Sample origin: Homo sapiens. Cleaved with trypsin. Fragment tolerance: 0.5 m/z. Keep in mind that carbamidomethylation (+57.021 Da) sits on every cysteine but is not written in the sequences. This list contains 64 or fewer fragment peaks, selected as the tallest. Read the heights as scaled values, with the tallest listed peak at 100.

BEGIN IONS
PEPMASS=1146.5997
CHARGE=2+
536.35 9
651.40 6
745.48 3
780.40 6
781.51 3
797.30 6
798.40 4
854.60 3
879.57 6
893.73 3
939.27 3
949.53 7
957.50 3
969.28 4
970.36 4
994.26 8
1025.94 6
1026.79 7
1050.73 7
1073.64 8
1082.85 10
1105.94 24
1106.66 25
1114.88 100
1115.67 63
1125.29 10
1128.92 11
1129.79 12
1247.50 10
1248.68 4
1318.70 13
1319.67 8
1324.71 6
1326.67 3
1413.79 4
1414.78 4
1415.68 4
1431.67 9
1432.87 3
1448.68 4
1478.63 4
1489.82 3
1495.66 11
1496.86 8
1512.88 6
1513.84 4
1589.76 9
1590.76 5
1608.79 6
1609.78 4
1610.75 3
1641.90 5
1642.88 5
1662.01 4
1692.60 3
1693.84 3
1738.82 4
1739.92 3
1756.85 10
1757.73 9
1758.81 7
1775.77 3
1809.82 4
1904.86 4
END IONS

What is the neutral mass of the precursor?
2291.185 Da = 2 × (m/z − 1.00728).

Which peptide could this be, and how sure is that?
LKLEAELGNM[Oxidation]QGLVEDFKNK, almost certain, 99%

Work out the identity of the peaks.
536.35 = y4+, 651.40 = y5+, 879.57 = y7+, 1324.71 = y11+, 1495.66 = y13+, 1608.79 = y14+, 854.60 = b8+, 1413.79 = b13+, 1512.88 = b14+, 1641.90 = b15+, 1756.85 = b16+, 1073.64 = b19++, 1478.63 = y13-NH3+, 1738.82 = b16-H2O+, 1414.78 = b13+ iso1, 1513.84 = b14+ iso1, 1609.78 = y14+ iso1, 1642.88 = b15+ iso1, 1757.73 = b16+ iso1

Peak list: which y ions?
y4, y5, y7, y11, y13 and y14.

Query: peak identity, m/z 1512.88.
m/z 1512.88 represents b14+, namely the first 14 residues (LKLEAELGNMQGLV), charge 1+.

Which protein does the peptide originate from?
Keratin, type II cytoskeletal 8 (KRT8, P05787), residues 159 to 178.

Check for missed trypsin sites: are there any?
The missed-cleavage count is 2, with no cut after K2 and K18.